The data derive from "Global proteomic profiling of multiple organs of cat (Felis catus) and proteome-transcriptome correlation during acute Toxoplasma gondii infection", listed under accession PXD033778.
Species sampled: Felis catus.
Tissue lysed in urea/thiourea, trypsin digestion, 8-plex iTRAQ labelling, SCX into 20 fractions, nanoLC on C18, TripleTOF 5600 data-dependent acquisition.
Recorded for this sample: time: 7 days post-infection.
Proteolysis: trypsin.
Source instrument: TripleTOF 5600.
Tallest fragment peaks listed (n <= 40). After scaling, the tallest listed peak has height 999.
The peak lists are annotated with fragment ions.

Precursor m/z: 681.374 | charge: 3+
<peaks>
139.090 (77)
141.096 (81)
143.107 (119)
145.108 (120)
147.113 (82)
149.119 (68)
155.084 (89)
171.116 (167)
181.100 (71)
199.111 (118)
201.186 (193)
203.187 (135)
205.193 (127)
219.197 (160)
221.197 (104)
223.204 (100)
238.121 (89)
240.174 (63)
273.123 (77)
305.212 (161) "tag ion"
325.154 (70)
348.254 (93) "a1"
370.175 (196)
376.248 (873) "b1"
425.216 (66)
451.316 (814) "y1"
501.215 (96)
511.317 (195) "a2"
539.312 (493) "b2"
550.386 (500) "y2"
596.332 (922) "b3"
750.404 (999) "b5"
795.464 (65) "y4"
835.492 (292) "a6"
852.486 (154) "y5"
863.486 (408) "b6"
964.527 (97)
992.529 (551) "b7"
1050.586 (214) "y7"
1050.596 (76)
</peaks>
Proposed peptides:
1) (+304.21)-AYGPGIEPTGNMVK(+304.21) (0.99)
PTMs: an iTRAQ 8-plex tag on the N-terminus and an iTRAQ 8-plex tag on K14
Chemical formula: C77[13C]14H148N22[15N]2O26S
Calculated mass: 2041.1128 Da
Share of listed intensity explained: 72%
Bonds covered: 10 of 13
Precursor neutral mass: 2041.100 Da
Residues the ladder does not order: P4-G5, P8-T9, N11-M12